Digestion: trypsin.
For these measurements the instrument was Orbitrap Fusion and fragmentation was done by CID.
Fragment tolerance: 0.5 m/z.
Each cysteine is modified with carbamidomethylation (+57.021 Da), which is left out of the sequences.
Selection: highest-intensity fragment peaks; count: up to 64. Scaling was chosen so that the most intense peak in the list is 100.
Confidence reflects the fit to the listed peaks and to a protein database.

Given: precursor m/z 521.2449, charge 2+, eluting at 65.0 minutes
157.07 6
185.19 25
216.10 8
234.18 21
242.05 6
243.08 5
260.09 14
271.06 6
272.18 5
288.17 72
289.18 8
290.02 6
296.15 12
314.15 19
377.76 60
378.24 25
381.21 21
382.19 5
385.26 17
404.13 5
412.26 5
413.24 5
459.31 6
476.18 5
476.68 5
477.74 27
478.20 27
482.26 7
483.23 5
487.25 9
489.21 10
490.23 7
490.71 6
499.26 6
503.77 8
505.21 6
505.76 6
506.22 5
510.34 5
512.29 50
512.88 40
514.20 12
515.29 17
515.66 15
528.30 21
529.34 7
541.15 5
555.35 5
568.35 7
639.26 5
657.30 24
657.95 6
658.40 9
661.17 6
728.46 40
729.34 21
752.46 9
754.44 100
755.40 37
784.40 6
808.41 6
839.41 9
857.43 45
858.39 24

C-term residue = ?
Lysine (K).

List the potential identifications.
SPEAEFFSK (confidence 99%)

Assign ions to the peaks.
157.07 a2
185.19 b2
216.10 y2-H2O
234.18 y2
296.15 b3-H2O
314.15 b3
381.21 y3
382.19 y3 isotope
385.26 b4
477.74 y8++
510.34 y4-H2O
512.29 p-H2O++
514.20 b5
528.30 y4
529.34 y4 isotope
639.26 y5-H2O
657.30 y5
661.17 b6
728.46 y6
729.34 y6 isotope
808.41 b7
839.41 y7-H2O
857.43 y7
858.39 y7 isotope

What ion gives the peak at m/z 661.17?
m/z 661.17 = b6; the first 6 residues (SPEAEF), charge 1+.

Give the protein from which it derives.
Histone deacetylase interacting domain-containing protein (AB1Y20_019359, A0AB34JSG0), residues 451 to 459.

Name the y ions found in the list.
y2, y3, y4, y5, y6, y7 and y8.